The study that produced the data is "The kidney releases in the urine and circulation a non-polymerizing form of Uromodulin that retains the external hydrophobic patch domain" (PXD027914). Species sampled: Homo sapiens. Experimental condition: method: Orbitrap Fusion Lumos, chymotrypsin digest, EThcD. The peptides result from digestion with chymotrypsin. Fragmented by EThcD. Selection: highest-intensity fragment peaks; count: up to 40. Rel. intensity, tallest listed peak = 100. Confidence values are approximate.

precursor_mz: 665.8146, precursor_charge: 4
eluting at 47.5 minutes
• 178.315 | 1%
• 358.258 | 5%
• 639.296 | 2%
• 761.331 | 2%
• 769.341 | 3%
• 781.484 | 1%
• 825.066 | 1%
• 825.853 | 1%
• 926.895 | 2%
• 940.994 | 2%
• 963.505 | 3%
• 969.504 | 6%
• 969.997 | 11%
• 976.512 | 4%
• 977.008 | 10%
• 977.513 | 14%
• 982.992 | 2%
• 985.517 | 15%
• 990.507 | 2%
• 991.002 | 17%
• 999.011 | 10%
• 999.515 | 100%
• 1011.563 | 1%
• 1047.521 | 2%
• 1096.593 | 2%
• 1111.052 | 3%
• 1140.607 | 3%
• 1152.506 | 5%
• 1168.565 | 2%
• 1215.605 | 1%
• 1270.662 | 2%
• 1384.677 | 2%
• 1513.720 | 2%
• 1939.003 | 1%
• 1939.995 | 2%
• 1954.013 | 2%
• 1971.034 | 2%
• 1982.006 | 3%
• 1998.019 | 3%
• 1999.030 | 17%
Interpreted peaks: c3 (358.258) | z11^2+ (639.296) | z13^2+ (761.331) | y13^2+ (769.341) | c22^3+ (825.066) | z14^2+ (825.853) | y16^2+ (926.895) | b9-NH3 (977.513) | c17^2+ (982.992) | c9 (1011.563) | c20^2+ (1111.052) | c10 (1140.607) | z20^2+ (1152.506) | c21^2+ (1168.565) | c12 (1384.677) | c13 (1513.720)
Putative peptide: RALQPLEEGEDEEKVSHQAGDHW [probable, 90%]
Explained intensity: 19%; Species: Homo sapiens; Order not shown by the fragments: R1-L3, Q4-E7, E8-G9, D11-E12, K14-H17, Q18-G20